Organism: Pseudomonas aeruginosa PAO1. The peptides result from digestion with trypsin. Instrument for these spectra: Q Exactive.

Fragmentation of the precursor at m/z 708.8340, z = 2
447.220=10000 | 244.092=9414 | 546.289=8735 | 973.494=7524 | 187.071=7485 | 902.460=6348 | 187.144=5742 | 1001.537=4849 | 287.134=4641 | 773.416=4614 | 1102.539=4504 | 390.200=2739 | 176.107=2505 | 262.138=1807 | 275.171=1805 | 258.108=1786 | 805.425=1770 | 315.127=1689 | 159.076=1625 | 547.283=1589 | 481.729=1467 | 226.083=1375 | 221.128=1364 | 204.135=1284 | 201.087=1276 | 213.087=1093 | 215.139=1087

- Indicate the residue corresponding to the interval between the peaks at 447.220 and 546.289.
  The gap equals 99.069 and corresponds to valine (V), which has a residue mass of 99.068.

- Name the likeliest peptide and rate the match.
  GEGAEAENIVGGADK
ID confidence: very high

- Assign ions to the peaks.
  y5: 447.22
b3: 244.09
y6: 546.29
y10: 973.49
b2: 187.07
y9: 902.46
a4: 287.13
y8: 773.42
y11: 1102.54
y4: 390.20
y2: 262.14
internal EGA: 258.11
b4: 315.13
a2: 159.08
b3-H2O: 226.08
internal AE: 201.09

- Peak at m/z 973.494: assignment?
  That's y10 at m/z 973.494, in other words the last 10 residues (AENIVGGADK), charge 1+.

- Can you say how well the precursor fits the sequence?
  Taking 708.8337 as the calculated m/z, the error equals +0.4 ppm.

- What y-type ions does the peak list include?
  y2, y4, y5, y6, y8, y9, y10 and y11.